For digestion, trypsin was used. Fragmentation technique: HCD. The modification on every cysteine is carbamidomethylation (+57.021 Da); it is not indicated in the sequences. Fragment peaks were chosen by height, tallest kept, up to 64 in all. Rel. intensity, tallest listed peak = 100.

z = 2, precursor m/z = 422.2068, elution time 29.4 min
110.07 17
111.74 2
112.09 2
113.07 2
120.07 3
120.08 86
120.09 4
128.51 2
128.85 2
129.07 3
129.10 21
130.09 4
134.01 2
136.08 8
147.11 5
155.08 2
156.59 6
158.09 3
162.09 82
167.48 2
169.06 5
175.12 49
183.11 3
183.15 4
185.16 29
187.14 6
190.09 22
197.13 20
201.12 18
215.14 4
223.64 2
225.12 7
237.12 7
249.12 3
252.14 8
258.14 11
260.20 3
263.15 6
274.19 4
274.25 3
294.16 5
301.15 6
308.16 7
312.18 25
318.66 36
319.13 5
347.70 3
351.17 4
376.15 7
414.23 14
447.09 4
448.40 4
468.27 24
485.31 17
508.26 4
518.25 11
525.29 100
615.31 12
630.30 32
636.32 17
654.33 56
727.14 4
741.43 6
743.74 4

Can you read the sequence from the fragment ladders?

Given a precursor m/z of 422.2068 and a charge of 2+, the neutral mass equals 842.399 Da.

y series, C-terminal end first, starting from the mass of water plus a proton (19.018):
y1 175.12: +156.10 = R
y2 312.18: +137.06 = H
y? 468.27: +156.09 = tentatively R, or G + V, order unknown
y? 525.29: +57.02 = G
y? 654.33: +129.04 = E
Subtracting the last y ion from MH+: 189.08 = F with the terminal +42.01

b series, read from the N-terminus, starting from a proton (1.007):
b1 190.09: +189.08 = F with the terminal +42.01
b2 319.13: +129.04 = E
b3 376.15: +57.02 = G

Combined: (+42.01)-FEG[156.09 Da]HR. These steps give only the mass of each gap.

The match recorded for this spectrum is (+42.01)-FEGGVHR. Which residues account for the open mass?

GV accounts for the 156.09 gap (calc. 156.090).
Whole peptide: calculated 842.404 Da, measured 842.399.

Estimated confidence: 98%
Peaks accounted for:
m/z 110.07: immonium H
m/z 112.09: immonium R-NH3
m/z 120.08: immonium F
m/z 158.09: y1-NH3+
m/z 162.09: a1+
m/z 175.12: y1+
m/z 190.09: b1+
m/z 263.15: y5++
m/z 294.16: y2-H2O+
m/z 312.18: y2+
m/z 318.66: y6-H2O++
m/z 319.13: b2+
m/z 376.15: b3+
m/z 468.27: y4+
m/z 508.26: y5-NH3+
m/z 525.29: y5+
m/z 636.32: y6-H2O+
m/z 654.33: y6+